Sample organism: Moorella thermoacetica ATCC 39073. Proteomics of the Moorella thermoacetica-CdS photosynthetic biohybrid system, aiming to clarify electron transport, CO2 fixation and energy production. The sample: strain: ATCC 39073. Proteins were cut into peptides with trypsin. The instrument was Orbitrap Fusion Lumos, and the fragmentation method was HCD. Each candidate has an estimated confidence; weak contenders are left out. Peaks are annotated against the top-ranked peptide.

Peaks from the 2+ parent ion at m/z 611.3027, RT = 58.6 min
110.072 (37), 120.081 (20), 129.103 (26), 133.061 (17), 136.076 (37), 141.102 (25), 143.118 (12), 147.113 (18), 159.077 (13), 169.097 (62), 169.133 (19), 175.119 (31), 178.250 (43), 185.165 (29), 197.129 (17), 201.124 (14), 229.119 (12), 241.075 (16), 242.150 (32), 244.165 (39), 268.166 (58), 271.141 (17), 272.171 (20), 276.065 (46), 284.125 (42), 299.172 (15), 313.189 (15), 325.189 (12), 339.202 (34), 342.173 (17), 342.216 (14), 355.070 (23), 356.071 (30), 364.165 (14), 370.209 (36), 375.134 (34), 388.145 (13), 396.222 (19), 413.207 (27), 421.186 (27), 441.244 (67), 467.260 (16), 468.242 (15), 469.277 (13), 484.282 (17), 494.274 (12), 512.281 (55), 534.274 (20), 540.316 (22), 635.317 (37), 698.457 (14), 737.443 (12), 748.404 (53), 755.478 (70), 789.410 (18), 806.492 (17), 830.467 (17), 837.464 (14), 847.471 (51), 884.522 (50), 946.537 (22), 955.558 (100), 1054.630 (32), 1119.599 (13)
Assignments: 129.103 [y1-18] | 147.113 [y1] | 276.065 [b2] | 364.165 [y3] | 375.134 [b3] | 421.186 [y4] | 534.274 [y5] | 635.317 [y6] | 748.404 [y7] | 847.471 [y8] | 946.537 [y9]
Best candidate: DC(cam)VVLTLGC(cam)GK
Estimated probability: 99%
Alternatives: none
Theoretical neutral mass: 1220.5893 Da
Precursor error: +1.2 ppm
Share of listed intensity explained: 19%
Residues the ladder does not order: D1-C2, C9-G10